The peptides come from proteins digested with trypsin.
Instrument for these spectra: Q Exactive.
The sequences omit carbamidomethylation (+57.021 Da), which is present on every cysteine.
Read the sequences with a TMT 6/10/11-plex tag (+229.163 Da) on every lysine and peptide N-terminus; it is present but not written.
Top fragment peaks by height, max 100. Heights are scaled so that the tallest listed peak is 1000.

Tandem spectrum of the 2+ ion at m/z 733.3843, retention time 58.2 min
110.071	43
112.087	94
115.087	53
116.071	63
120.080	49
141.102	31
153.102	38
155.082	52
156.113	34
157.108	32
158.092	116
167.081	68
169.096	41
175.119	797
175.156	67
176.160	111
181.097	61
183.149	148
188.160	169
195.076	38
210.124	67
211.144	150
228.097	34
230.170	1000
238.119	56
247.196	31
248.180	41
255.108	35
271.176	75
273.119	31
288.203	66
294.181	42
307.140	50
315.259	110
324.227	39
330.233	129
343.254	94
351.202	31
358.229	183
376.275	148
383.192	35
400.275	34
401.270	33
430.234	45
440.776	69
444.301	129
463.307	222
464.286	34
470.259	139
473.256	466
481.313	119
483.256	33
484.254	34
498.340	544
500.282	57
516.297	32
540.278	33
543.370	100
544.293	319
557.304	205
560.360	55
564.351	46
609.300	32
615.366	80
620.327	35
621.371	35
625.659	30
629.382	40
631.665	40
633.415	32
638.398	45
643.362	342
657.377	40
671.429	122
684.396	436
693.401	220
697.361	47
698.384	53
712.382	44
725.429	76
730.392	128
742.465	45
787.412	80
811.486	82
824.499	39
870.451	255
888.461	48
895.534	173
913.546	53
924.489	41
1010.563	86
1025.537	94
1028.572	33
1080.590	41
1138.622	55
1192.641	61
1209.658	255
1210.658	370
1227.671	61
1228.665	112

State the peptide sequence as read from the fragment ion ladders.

The precursor ion (m/z 733.3843, charge 2+) has a neutral mass of 1464.754 Da.

Beginning at water plus a proton (19.018), read the y ions from the C-terminus:
y1 175.119: +156.101 = R
y2 288.203: +113.084 = L/I
y4 498.340: +210.137 = a gap that fits L/I + P (order open)
From the last y ion to the intact peptide (MH+): 967.42 = a gap, not read here

b series, N-terminal residue first, counted from a proton (1.007):
b1 358.229: +357.222 = Q with the terminal +229.16
b2 473.256: +115.027 = D
b3 544.293: +71.037 = A
b4 643.362: +99.069 = V
b5 730.392: +87.030 = S
b6 787.412: +57.020 = G

Joining the ladders at b 787.412 and y 498.340: 181.02 = T(+79.97)

Reading, N- to C-terminus: QDAVSGT[+79.9663]<210.137>LR (unresolved stretches are given as masses). Mass does not tell L from I, so L stands for either.

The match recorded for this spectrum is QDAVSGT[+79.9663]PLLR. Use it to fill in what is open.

210.137: PL, 210.137 by calculation
Total: 1464.754 Da calculated, 1464.754 Da from the precursor.

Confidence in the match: 99%
Annotation: 112.087: R-NH3 immonium; 157.108: y1-H2O; 158.092: y1-NH3; 175.119: y1; 183.149: int. PL-CO; 211.144: int. PL; 230.170: whole tag; 271.176: y2-NH3; 288.203: y2; 324.227: int. PLL; 330.233: a1; 358.229: b1; 473.256: b2; 481.313: y4-NH3; 498.340: y4; 516.297: a3; 544.293: b3; 615.366: a4; 638.398: y6-H3PO4; 643.362: b4; 684.396: parent-H3PO4^2; 712.382: b5-H2O; 725.429: y7-H3PO4; 730.392: b5; 787.412: b6; 824.499: y8-H3PO4; 870.451: b7-H3PO4; 895.534: y9-H3PO4; 1010.563: y10-H3PO4; 1080.590: b9-H3PO4